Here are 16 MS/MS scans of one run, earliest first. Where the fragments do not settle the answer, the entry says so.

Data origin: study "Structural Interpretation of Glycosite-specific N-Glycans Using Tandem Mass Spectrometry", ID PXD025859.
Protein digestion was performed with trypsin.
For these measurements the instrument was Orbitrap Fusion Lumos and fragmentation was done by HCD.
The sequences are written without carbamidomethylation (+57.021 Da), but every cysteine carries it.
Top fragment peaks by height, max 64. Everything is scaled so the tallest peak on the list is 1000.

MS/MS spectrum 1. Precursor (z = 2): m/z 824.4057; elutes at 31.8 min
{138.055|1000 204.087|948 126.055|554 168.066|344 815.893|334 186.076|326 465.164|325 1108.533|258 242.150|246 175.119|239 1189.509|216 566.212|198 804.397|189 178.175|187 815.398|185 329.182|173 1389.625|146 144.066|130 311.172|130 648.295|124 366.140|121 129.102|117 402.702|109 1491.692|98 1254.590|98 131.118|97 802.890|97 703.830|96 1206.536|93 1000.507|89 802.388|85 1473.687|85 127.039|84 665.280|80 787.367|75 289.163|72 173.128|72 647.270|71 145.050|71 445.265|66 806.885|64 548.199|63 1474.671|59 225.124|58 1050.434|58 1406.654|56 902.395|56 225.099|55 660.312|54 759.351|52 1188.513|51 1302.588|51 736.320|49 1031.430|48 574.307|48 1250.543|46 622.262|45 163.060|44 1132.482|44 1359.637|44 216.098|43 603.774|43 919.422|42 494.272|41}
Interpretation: no peptide assigned
Observed mass: 1646.797 Da

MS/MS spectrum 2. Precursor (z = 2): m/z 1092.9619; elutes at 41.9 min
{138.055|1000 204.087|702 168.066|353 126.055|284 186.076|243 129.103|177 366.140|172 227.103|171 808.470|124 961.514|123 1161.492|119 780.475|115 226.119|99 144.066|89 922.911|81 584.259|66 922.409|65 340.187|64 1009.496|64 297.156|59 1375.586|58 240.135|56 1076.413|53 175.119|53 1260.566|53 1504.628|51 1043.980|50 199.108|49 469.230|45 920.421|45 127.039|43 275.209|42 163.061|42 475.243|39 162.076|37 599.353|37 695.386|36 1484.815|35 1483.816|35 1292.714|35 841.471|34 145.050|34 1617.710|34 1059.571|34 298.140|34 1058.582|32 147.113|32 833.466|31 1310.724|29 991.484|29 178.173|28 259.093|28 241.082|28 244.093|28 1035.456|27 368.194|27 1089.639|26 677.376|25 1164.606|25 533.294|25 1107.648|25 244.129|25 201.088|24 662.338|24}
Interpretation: DKPEIEDVGS(ph)DEEEEEKK (confidence 99%)
Explained intensity: 22%
Observed mass: 2183.909 Da
Peptide ends: one end was not made by the enzyme
Assigned peaks:
m/z 129.10: y1-H2O
m/z 147.11: y1
m/z 226.12: b2-H2O
m/z 227.10: b2-NH3
m/z 244.13: b2
m/z 275.21: y2
m/z 533.29: y4
m/z 584.26: b11-H3PO4^2
m/z 662.34: y5
m/z 920.42: y7
m/z 922.41: y16-H3PO4^2
m/z 922.91: y16-H3PO4^2 iso1
m/z 1035.46: y8
m/z 1043.98: precursor-H3PO4^2
m/z 1161.49: y10-H3PO4
m/z 1260.57: y11-H3PO4
m/z 1375.59: y12-H3PO4
m/z 1504.63: y13-H3PO4
m/z 1617.71: y14-H3PO4

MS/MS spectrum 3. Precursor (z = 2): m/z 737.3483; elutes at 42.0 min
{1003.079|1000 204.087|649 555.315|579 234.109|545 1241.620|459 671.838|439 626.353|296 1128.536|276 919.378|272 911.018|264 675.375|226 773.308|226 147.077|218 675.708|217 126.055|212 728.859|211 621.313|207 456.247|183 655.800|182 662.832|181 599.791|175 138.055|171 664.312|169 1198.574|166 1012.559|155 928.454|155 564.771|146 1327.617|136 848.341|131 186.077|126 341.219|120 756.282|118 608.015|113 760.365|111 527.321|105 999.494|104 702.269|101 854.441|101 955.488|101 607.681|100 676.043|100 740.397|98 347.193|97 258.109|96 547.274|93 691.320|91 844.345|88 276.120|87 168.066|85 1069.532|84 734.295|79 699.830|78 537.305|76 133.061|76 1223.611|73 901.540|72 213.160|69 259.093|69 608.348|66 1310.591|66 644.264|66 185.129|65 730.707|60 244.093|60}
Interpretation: LVQDVANNTNEEAG (confidence 99%)
Explained intensity: 28%
Observed mass: 1472.682 Da
Peptide ends: one end was not made by the enzyme
Assigned peaks:
m/z 147.08: y2
m/z 213.16: b2
m/z 258.11: y3-H2O
m/z 276.12: y3
m/z 341.22: b3
m/z 456.25: b4
m/z 527.32: a5
m/z 537.31: b5-H2O
m/z 555.32: b5
m/z 608.35: b6-H2O
m/z 626.35: b6
m/z 734.30: y7
m/z 740.40: b7
m/z 848.34: y8
m/z 854.44: b8
m/z 919.38: y9
m/z 955.49: b9
m/z 1069.53: b10
m/z 1198.57: b11
m/z 1310.59: b12-NH3
m/z 1327.62: b12

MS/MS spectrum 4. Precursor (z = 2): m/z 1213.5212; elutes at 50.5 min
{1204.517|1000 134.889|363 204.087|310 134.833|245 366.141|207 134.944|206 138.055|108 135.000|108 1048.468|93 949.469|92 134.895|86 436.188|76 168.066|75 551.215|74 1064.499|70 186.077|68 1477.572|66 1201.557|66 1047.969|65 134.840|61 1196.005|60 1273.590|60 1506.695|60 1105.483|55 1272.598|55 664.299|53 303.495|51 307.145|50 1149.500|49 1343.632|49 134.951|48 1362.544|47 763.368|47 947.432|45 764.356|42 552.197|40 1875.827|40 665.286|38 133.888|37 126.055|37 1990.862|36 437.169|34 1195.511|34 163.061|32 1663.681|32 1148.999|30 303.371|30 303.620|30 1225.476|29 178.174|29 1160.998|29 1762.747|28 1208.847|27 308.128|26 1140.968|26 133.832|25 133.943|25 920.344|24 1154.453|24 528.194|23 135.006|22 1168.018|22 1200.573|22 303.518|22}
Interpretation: ESN(deam)SNQCVYAAHN(deam)SVVIDECK (confidence 50%) / ESNSN(deam)QCVYAAHN(deam)SVVIDECK (confidence 40%)
The peaks do not settle the modification site.
Observed mass: 2425.028 Da
Assigned peaks for the leading candidate:
m/z 307.15: y2
m/z 436.19: y3
m/z 551.22: y4
m/z 664.30: y5
m/z 763.37: y6
m/z 920.34: b8
m/z 947.43: y16^2
m/z 949.47: y8
m/z 1047.97: y18^2
m/z 1048.47: y18^2 iso1
m/z 1064.50: y9
m/z 1105.48: y19^2
m/z 1149.00: y20^2
m/z 1149.50: y20^2 iso1
m/z 1154.45: b10
m/z 1201.56: y10
m/z 1204.52: precursor-H2O^2
m/z 1225.48: b11
m/z 1272.60: y11
m/z 1273.59: y11 iso1
m/z 1343.63: y12
m/z 1362.54: b12
m/z 1477.57: b13
m/z 1506.70: y13
m/z 1663.68: b15
m/z 1762.75: b16
m/z 1875.83: b17
m/z 1990.86: b18

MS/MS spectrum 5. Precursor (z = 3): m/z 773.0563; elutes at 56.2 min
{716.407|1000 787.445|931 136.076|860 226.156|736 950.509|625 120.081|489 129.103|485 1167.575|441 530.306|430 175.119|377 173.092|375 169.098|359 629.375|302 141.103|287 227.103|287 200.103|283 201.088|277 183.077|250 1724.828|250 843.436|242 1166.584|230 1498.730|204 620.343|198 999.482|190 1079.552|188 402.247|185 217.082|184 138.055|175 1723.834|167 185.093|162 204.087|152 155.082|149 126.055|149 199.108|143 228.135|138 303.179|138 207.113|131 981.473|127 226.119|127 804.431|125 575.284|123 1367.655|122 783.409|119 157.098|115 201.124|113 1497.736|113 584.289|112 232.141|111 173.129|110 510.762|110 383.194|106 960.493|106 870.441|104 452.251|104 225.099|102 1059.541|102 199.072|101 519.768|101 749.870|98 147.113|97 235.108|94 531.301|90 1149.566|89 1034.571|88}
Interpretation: unknown
Observed mass: 2316.147 Da

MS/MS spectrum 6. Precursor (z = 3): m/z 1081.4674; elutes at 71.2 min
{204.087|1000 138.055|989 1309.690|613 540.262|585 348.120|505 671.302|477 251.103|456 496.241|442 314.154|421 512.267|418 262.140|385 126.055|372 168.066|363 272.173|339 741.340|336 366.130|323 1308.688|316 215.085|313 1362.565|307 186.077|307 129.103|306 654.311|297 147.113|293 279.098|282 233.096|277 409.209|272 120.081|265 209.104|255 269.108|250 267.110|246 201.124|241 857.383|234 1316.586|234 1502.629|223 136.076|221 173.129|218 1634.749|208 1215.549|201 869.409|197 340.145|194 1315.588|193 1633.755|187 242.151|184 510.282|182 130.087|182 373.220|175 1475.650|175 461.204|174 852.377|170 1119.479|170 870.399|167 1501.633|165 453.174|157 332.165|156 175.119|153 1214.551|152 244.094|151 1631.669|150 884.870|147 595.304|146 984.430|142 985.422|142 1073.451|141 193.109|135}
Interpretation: MTVAHMWFDNQ(deam)IHEADTTEDQSGTSFDK (confidence 70%) / MTVAHMWFDN(deam)QIHEADTTEDQSGTSFDK (confidence 25%)
The peaks do not settle the modification site.
Observed mass: 3241.380 Da
Assigned peaks for the leading candidate:
m/z 120.08: imm. F
m/z 129.10: y1-H2O
m/z 130.09: y1-NH3
m/z 147.11: y1
m/z 215.09: b2-H2O
m/z 233.10: b2
m/z 262.14: y2
m/z 314.15: b3-H2O
m/z 332.17: b3
m/z 340.15: internal-AHM
m/z 409.21: y3
m/z 453.17: internal-HEAD
m/z 496.24: y4
m/z 512.27: a5
m/z 540.26: b5
m/z 654.31: y6
m/z 671.30: b6
m/z 741.34: y7
m/z 852.38: y8-NH3
m/z 857.38: b7
m/z 869.41: y8
m/z 984.43: y9
m/z 1119.48: b9
m/z 1362.57: b11
m/z 1475.65: b12
m/z 1501.63: y14
m/z 1502.63: y14 iso1

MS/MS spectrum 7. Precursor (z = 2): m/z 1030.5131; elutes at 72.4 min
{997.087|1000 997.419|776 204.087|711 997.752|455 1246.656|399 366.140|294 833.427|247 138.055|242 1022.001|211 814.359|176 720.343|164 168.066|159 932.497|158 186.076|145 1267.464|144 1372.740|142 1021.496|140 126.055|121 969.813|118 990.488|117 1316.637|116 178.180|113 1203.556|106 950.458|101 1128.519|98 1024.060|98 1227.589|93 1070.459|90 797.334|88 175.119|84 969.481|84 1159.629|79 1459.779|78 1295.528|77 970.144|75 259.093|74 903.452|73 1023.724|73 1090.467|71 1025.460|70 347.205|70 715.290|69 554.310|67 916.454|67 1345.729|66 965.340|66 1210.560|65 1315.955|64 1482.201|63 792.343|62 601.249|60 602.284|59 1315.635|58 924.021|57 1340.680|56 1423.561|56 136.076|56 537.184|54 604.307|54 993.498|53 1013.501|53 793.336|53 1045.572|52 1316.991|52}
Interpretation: VENQ(deam)ENVSNLVIDDTELK (confidence 55%) / VEN(deam)QENVSNLVIDDTELK (confidence 40%)
The peaks do not settle the modification site.
From protein: Adenylyl cyclase-associated protein 1 (Cap1, P40124)
Observed mass: 2059.012 Da
Assigned peaks for the leading candidate:
m/z 601.25: b5
m/z 715.29: b6
m/z 720.34: y6
m/z 797.33: b7-NH3
m/z 814.36: b7
m/z 833.43: y7
m/z 916.45: y16^2
m/z 932.50: y8
m/z 997.42: b9-H2O
m/z 1021.50: precursor-H2O^2
m/z 1022.00: precursor-NH3^2
m/z 1045.57: y9
m/z 1128.52: b10
m/z 1159.63: y10
m/z 1210.56: b11-NH3
m/z 1227.59: b11
m/z 1246.66: y11
m/z 1340.68: b12
m/z 1345.73: y12
m/z 1459.78: y13

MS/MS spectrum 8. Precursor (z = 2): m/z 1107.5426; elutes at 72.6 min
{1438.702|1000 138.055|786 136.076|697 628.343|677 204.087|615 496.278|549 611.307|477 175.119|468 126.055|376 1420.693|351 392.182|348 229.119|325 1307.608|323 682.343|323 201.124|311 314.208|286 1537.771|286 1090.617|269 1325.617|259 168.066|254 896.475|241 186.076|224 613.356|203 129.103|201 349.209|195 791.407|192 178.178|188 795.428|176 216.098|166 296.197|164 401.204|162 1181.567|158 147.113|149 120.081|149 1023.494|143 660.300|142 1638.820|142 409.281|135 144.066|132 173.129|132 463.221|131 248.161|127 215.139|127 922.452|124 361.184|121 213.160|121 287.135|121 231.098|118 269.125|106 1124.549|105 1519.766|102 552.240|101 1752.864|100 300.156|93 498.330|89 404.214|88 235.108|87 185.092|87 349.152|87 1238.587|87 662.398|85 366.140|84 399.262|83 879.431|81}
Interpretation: LGEHN(deam)IDVLEGGEQFIDAEK (confidence 15%) / LTVIAENM(ox)WDPFSTTQTSR with an M+1 precursor (confidence 10%) / something else (confidence 75%)
More than one sequence is compatible with the scan.
Observed mass: 2213.071 Da
Assigned peaks for the leading candidate:
m/z 120.08: imm. F
m/z 129.10: y1-H2O
m/z 147.11: y1
m/z 300.16: b3
m/z 552.24: b5
m/z 879.43: b8
m/z 1752.86: b16

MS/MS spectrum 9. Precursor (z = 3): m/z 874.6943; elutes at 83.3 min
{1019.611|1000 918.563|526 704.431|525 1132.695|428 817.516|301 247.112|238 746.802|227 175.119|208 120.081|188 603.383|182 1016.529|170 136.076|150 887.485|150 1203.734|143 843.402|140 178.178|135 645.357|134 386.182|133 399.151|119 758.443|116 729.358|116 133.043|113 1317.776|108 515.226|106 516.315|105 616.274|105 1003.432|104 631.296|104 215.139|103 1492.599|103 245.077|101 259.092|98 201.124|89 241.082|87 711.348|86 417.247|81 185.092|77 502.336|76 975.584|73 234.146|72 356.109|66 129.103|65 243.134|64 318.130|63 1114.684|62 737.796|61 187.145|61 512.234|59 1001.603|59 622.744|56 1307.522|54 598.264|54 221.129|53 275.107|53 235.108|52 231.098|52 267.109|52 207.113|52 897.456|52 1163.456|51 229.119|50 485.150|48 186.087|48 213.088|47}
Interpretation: EEDEEEEEDDEDLEELEVLER (confidence 90%)
Explained intensity: 16%
From protein: Reticulon-4 (Rtn4, Q99P72)
Observed mass: 2621.061 Da
Peptide ends: one end was not made by the enzyme
Assigned peaks:
m/z 175.12: y1
m/z 231.10: a2
m/z 241.08: b2-H2O
m/z 259.09: b2
m/z 356.11: b3-H2O
m/z 417.25: y3
m/z 485.15: b4-H2O
m/z 516.32: y4
m/z 645.36: y5
m/z 758.44: y6
m/z 887.49: y7
m/z 1016.53: y8

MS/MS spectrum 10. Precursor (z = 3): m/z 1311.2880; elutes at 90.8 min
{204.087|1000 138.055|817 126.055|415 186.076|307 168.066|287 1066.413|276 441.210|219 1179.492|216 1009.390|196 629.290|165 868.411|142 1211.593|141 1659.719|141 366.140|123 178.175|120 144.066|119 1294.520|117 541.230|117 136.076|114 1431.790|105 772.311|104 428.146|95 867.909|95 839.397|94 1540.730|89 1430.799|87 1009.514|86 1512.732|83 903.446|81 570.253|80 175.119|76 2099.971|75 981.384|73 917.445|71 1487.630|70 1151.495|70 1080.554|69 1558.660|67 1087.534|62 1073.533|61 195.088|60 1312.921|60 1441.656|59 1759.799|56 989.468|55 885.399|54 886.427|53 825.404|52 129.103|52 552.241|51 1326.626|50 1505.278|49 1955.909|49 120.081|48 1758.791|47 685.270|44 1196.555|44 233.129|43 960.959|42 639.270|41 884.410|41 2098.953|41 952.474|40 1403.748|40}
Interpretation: no peptide assigned
Observed mass: 3930.842 Da

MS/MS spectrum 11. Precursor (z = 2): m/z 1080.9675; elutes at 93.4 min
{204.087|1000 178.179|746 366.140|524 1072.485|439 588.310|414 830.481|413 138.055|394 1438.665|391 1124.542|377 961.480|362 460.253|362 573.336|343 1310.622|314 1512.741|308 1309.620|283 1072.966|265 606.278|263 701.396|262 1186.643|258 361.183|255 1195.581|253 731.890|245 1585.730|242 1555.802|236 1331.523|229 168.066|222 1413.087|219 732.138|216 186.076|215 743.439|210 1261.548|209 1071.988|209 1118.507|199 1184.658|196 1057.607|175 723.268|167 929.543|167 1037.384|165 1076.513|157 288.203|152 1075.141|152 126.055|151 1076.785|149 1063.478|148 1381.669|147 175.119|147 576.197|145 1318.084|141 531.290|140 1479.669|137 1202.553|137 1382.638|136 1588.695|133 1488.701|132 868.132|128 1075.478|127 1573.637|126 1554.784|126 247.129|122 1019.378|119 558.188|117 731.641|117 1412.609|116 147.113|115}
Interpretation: EMQ(deam)DAFQ(deam)NAYMELGGLGER (confidence 90%) / EMQ(deam)DAFQN(deam)AYMELGGLGER (confidence 5%)
The peaks do not settle the modification site.
Explained intensity: 27%
Observed mass: 2159.920 Da
Assigned peaks for the leading candidate:
m/z 175.12: y1
m/z 361.18: y3
m/z 531.29: y5
m/z 558.19: b5-H2O
m/z 576.20: b5
m/z 588.31: y6
m/z 701.40: y7
m/z 723.27: b6
m/z 961.48: y9
m/z 1019.38: b9-H2O
m/z 1037.38: b9
m/z 1124.54: y10
m/z 1195.58: y11
m/z 1309.62: y12
m/z 1310.62: y12 iso1
m/z 1438.67: y13
m/z 1585.73: y14

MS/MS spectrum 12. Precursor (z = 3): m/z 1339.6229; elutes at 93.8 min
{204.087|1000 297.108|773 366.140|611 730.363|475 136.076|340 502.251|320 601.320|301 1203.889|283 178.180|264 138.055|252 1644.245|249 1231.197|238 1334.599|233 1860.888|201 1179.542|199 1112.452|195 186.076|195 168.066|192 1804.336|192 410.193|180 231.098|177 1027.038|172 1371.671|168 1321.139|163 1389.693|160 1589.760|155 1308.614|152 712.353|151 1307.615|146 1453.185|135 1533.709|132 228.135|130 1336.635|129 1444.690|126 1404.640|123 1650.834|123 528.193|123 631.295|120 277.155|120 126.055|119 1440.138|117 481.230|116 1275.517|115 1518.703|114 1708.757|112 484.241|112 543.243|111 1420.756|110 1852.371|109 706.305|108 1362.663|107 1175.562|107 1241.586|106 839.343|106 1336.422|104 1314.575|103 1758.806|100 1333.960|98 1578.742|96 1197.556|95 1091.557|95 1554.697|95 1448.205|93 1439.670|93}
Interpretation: VSDTVVEPYNATLSVHQLVENTDETYCIDNEALYD (confidence 90%)
Explained intensity: 49%
Observed mass: 4015.847 Da
Peptide ends: one end was not made by the enzyme
Assigned peaks:
m/z 136.08: imm. Y
m/z 231.10: internal-ET
m/z 277.16: internal-LY
m/z 297.11: y2
m/z 410.19: y3
m/z 481.23: y4
m/z 484.24: b5-H2O
m/z 502.25: b5
m/z 601.32: b6
m/z 706.31: y6-H2O
m/z 712.35: b7-H2O
m/z 730.36: b7
m/z 839.34: y7
m/z 1027.04: b19^2
m/z 1091.56: b20^2
m/z 1112.45: y9
m/z 1175.56: b11
m/z 1275.52: y10
m/z 1314.58: y22^2
m/z 1321.14: b24^2
m/z 1362.66: b25-H2O^2
m/z 1371.67: b25^2
m/z 1389.69: b13
m/z 1444.69: b26-NH3^2
m/z 1453.19: b26^2
m/z 1589.76: b28^2
m/z 1644.25: y28^2
m/z 1708.76: y29^2
m/z 1804.34: b32^2
m/z 1852.37: b33-NH3^2
m/z 1860.89: b33^2

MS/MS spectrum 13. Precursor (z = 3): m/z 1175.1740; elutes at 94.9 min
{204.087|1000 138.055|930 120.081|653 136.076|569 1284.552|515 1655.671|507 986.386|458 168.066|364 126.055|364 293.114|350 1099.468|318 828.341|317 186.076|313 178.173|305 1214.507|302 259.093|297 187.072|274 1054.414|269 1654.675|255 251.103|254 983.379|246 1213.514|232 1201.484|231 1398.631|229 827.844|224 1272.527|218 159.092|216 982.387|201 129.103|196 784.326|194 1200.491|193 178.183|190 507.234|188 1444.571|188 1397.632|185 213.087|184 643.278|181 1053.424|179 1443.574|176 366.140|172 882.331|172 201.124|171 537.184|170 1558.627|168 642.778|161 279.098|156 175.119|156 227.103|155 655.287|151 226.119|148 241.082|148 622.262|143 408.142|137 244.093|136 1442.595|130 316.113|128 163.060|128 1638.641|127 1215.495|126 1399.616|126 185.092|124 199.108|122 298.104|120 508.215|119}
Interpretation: Q(deam)TFTGHESDINAICFFPN(deam)GNAFATGSDDATCR (confidence 45%) / QTFTGHESDINAICFFPN(deam)GNAFATGSDDATCR with an M+1 precursor (confidence 10%) / Q(deam)TFTGHESDINAICFFPNGN(deam)AFATGSDDATCR (confidence 5%) / something else (confidence 40%)
Observed mass: 3522.500 Da
Assigned peaks for the leading candidate:
m/z 120.08: imm. F
m/z 175.12: y1
m/z 213.09: b2-H2O
m/z 507.23: y4
m/z 622.26: y5
m/z 642.78: b12-H2O^2
m/z 643.28: b12-NH3^2
m/z 655.29: b6-H2O
m/z 784.33: b7-H2O
m/z 827.84: y16^2
m/z 828.34: y16^2 iso1
m/z 982.39: y9
m/z 986.39: b9-H2O
m/z 1053.42: y10
m/z 1099.47: b10-H2O
m/z 1200.49: y11
m/z 1201.48: y11 iso1
m/z 1213.51: b11-H2O
m/z 1214.51: b11-NH3
m/z 1284.55: b12-H2O
m/z 1397.63: b13-H2O
m/z 1398.63: b13-NH3
m/z 1442.60: y14
m/z 1558.63: b14-NH3
m/z 1654.68: y16
m/z 1655.67: y16 iso1

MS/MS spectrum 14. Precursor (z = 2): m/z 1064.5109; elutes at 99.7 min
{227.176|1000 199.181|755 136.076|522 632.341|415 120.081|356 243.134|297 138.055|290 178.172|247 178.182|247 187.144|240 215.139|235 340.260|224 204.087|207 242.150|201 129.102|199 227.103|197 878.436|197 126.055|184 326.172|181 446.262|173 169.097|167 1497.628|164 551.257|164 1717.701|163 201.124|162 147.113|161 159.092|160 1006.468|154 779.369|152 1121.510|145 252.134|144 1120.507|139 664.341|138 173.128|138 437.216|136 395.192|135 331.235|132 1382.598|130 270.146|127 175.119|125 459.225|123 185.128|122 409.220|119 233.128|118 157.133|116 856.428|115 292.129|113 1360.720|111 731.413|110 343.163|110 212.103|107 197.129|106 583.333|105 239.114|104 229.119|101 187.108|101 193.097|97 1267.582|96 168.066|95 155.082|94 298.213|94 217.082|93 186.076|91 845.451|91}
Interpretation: LLLAGYDDFNCN(deam)VWDALK (confidence 60%) / LLLAGYDDFN(deam)CNVWDALK (confidence 40%)
The peaks do not settle the modification site.
Observed mass: 2127.007 Da
Assigned peaks for the leading candidate:
m/z 120.08: imm. F
m/z 129.10: y1-H2O
m/z 136.08: imm. Y
m/z 147.11: y1
m/z 157.13: internal-LA-CO
m/z 159.09: imm. W
m/z 185.13: internal-LA
m/z 199.18: a2
m/z 227.18: b2
m/z 242.15: internal-LAG
m/z 292.13: internal-AGY
m/z 298.21: internal-LLA
m/z 331.24: y3
m/z 340.26: b3
m/z 446.26: y4
m/z 632.34: y5
m/z 731.41: y6
m/z 1006.47: y8
m/z 1120.51: y9
m/z 1121.51: y9 iso1
m/z 1267.58: y10
m/z 1382.60: y11
m/z 1497.63: y12
m/z 1717.70: y14

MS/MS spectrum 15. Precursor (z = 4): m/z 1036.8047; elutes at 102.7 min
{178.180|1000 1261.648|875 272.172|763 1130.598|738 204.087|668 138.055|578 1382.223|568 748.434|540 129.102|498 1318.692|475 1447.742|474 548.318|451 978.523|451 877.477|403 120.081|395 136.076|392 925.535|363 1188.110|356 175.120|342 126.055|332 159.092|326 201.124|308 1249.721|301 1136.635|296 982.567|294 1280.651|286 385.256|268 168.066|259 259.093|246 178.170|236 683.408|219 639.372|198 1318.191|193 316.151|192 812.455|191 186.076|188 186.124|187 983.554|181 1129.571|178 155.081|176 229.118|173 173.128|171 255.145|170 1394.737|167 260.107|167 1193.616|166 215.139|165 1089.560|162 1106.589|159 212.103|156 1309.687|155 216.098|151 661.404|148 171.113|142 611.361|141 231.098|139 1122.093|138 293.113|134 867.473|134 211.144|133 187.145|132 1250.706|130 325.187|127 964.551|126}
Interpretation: TGKPLSVELGPGIMGAIFDGIQRPLSDISSQTQ(deam)SIYIPR with an M+1 precursor (confidence 90%)
Explained intensity: 66%
Observed mass: 4143.190 Da (M+1 peak)
Assigned peaks:
m/z 120.08: imm. F
m/z 136.08: imm. Y
m/z 155.08: internal-GP
m/z 171.11: internal-LG
m/z 173.13: internal-LS-CO
m/z 175.12: y1
m/z 186.12: internal-GK
m/z 201.12: internal-LS
m/z 211.14: internal-PL
m/z 212.10: internal-GPG
m/z 216.10: internal-SQ
m/z 229.12: internal-VE
m/z 231.10: internal-TQ(deam)
m/z 255.15: y2-NH3
m/z 260.11: internal-MGA
m/z 272.17: y2
m/z 316.15: internal-SVE
m/z 325.19: internal-LGPG
m/z 385.26: y3
m/z 548.32: y4
m/z 639.37: internal-PLSVEL
m/z 661.40: y5
m/z 683.41: b7
m/z 748.43: y6
m/z 812.46: b8
m/z 877.48: y7
m/z 925.54: b9
m/z 964.55: b10-H2O
m/z 978.52: y8
m/z 982.57: b10
m/z 1089.56: b32^3
m/z 1106.59: y9
m/z 1122.09: y20-NH3^2
m/z 1130.60: y20^2
m/z 1136.64: b12
m/z 1188.11: y21^2
m/z 1193.62: y10
m/z 1249.72: b13
m/z 1261.65: y22^2
m/z 1280.65: y11
m/z 1309.69: b26-NH3^2
m/z 1382.22: y25^2
m/z 1447.74: y26^2

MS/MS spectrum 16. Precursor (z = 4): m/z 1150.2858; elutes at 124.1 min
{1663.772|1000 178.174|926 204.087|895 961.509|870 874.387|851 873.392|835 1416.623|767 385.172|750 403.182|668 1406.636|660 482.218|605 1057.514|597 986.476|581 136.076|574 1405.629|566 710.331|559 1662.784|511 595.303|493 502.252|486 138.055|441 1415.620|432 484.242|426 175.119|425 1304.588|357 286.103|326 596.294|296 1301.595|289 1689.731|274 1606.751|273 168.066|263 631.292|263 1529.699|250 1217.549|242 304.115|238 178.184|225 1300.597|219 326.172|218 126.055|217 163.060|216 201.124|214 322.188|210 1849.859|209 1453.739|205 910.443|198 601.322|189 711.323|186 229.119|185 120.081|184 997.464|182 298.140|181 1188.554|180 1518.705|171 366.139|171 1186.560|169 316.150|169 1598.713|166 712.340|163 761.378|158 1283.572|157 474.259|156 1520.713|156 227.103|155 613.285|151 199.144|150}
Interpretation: SDTVVEPYNAILS(ph)IHQLIENTDETFCIDNEALYDICFR (confidence 55%) / SDTVVEPYNAILSIHQLIENT(ph)DETFCIDNEALYDICFR (confidence 15%) / SDTVVEPYNAILSIHQLIENTDET(ph)FCIDNEALYDICFR (confidence 15%) / something else (confidence 15%)
The peaks do not settle the modification site.
Observed mass: 4597.114 Da
Assigned peaks for the leading candidate:
m/z 120.08: imm. F
m/z 136.08: imm. Y
m/z 175.12: y1
m/z 286.10: b3-H2O
m/z 298.14: internal-DTV-H2O
m/z 304.12: b3
m/z 316.15: internal-DTV
m/z 322.19: y2
m/z 326.17: internal-VEP
m/z 385.17: b4-H2O
m/z 403.18: b4
m/z 474.26: a5
m/z 482.22: y3
m/z 484.24: b5-H2O
m/z 502.25: b5
m/z 595.30: y4
m/z 613.29: b6-H2O
m/z 631.29: b6
m/z 710.33: y5
m/z 873.39: y6
m/z 986.48: y7
m/z 1057.51: y8
m/z 1186.56: y9
m/z 1283.57: y10-NH3
m/z 1300.60: y10
m/z 1301.60: y10 iso1
m/z 1415.62: y11